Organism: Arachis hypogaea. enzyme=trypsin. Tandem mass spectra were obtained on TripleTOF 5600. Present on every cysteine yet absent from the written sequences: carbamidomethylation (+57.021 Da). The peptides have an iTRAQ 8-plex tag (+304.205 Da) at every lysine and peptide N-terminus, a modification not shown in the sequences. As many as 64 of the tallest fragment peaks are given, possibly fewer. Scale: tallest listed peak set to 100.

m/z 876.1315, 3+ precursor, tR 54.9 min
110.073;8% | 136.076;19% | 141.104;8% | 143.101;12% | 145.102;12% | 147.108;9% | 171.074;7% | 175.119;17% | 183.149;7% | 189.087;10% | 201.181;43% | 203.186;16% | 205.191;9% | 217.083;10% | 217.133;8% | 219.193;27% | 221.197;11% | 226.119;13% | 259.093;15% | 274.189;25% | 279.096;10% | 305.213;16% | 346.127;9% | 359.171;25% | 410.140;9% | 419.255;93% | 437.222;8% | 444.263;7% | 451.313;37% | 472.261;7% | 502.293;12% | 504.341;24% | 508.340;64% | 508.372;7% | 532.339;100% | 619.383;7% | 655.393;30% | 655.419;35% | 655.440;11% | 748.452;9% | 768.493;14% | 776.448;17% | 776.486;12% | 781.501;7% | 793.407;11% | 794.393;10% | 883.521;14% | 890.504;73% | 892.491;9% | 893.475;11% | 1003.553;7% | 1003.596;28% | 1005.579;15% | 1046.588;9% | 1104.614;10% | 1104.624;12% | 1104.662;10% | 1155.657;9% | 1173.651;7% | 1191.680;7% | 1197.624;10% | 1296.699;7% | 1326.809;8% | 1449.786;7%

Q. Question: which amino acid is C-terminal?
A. That is lysine (K).

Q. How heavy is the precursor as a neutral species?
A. 2625.373 Da, found by subtracting 1.00728 from the m/z and multiplying the difference by 3.

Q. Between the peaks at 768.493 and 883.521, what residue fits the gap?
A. Between the peaks lies a gap of 115.028, matching aspartate (D), for which the residue mass is 115.027.

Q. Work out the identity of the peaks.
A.
  136.076 immonium Y
  171.074 internal-TS-H2O
  189.087 internal-TS
  217.083 internal-SE
  259.093 internal-EE
  279.096 internal-YD
  305.213 cleaved tag
  346.127 internal-SEE
  359.171 internal-PFN
  410.140 internal-MYD
  419.255 b1
  451.313 y1
  504.341 a2
  508.340 y2
  532.339 b2
  655.419 y3
  768.493 y4
  776.448 b4
  883.521 y5
  890.504 b5
  1003.596 b6
  1046.588 y6
  1104.624 b7
  1173.651 b8-H2O
  1191.680 b8

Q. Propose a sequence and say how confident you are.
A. NLPFNITSEEMYDIFGK - 99%

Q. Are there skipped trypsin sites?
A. Missed sites: 0.

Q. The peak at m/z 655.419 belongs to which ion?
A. m/z 655.419 represents y3, namely the last 3 residues (FGK), charge 1+.

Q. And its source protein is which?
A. RRM domain-containing protein (Ahy_A07g031494, A0A445C443), residues 25 to 41.